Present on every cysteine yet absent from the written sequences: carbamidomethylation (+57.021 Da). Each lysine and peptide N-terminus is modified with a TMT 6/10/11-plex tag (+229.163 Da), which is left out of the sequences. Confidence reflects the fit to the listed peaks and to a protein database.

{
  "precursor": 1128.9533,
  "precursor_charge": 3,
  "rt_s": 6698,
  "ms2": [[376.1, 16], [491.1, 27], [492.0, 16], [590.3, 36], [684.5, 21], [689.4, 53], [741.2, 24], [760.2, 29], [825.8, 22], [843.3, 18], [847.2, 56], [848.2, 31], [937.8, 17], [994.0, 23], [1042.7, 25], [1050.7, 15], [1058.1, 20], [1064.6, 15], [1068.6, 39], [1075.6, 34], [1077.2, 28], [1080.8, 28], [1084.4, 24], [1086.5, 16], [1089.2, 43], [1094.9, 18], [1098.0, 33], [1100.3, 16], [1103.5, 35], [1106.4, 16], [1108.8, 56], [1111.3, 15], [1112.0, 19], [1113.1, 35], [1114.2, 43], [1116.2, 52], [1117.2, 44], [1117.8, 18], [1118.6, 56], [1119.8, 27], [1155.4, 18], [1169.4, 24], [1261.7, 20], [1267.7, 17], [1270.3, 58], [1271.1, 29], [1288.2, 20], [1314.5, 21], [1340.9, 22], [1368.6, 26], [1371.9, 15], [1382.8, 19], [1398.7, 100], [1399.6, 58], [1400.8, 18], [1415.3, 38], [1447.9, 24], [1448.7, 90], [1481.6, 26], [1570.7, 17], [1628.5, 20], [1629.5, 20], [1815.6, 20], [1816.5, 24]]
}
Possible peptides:
1. VEAPQALSENVLFGMGNPLLDISAVVDK (90%)
PTMs: only the fixed ones
Precursor mass error: -1.0 ppm
Explained intensity: 33%
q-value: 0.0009
Precursor neutral mass: 3383.838 Da
Order not shown by the fragments: V1-E9, N10-V11, L12-G14, M15-N17, D21-I22
Peaks accounted for:
376.1: y1
491.1: y2
590.3: y3
689.4: y4
760.2: y5
847.2: y6
1075.6: y8
1398.7: y11
1116.2: y19^2+
684.5: b11^2+
843.3: b14^2+
994.0: b17^2+
1042.7: b18^2+
1155.4: b20^2+
1447.9: b26^2+
848.2: y6 isotope
1399.6: y11 isotope

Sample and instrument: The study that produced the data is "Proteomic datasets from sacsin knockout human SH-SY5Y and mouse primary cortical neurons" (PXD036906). Derived from Mus musculus. The protease here was trypsin. Frag. method: CID. The fragment scans are low resolution (about ±0.5 m/z).